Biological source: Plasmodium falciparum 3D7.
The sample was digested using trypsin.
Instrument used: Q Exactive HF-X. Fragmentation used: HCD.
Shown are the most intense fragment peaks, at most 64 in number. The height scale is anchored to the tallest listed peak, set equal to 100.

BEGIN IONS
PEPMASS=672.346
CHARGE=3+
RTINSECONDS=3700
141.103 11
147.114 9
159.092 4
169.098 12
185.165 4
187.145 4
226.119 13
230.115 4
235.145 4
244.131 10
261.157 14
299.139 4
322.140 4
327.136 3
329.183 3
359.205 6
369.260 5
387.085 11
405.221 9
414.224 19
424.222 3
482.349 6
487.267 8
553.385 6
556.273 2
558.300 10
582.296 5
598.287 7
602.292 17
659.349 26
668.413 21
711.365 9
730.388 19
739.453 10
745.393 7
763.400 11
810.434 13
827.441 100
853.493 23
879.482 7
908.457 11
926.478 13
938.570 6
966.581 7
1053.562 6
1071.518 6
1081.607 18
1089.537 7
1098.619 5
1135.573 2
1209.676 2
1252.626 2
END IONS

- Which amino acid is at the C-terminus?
  Residue: arginine (R).

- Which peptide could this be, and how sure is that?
  YGTITQVYYVPATAQSPR (confidence 99%)

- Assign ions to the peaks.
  [(359.205, "y3+ +SPR"), (487.267, "y4+ +Q"), (244.131, "y4++"), (558.300, "y5+ +A"), (659.349, "y6+ +T"), (730.388, "y7+ +A"), (827.441, "y8+ +P"), (414.224, "y8++"), (1252.626, "y11+ +YYV"), (322.140, "b3+ +YGT"), (763.400, "b7+"), (926.478, "b8+ +Y"), (1089.537, "b9+ +Y"), (405.221, "y8-H2O++"), (745.393, "b7-H2O+"), (908.457, "b8-H2O+"), (1071.518, "b9-H2O+"), (141.103, "internal PA-CO"), (169.098, "internal PA"), (230.115, "internal TQ"), (299.139, "internal YY-CO"), (327.136, "internal YY"), (329.183, "internal TQV"), (556.273, "internal PATAQS")]

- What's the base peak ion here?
  The signal at m/z 827.441 is annotated y8+: the last 8 residues (PATAQSPR), charge 1+.